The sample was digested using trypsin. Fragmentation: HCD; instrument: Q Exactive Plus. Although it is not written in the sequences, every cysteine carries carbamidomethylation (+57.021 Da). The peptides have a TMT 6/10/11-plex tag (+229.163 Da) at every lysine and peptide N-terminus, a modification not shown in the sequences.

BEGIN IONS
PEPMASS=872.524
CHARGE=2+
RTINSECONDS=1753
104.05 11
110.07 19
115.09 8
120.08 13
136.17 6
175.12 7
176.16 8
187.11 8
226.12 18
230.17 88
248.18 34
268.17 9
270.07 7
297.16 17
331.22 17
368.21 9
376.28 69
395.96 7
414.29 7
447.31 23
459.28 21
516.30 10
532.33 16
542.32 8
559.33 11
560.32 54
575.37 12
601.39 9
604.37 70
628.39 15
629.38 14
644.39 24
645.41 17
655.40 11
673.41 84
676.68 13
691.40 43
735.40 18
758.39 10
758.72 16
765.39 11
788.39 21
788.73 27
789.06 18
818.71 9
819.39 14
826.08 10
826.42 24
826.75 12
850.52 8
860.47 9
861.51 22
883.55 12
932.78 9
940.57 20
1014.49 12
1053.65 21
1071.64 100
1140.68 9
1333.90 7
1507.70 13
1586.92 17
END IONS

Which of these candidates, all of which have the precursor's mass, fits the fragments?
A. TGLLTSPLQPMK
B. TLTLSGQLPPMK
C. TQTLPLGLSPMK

Result: C, TQTLPLGLSPMK.

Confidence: 0.99
Annotation: {"immonium M": 104.05, "tag ion": 230.17, "internal PLG": 268.17, "b1": 331.22, "y1": 376.28, "b2": 459.28, "a3": 532.33, "b3-H2O": 542.32, "b3": 560.32, "y3": 604.37, "a4": 645.41, "b4-H2O": 655.40, "b4": 673.41, "y4": 691.40, "y6": 861.51, "b6": 883.55, "b7": 940.57, "b8": 1053.65, "y8": 1071.64, "b9": 1140.68}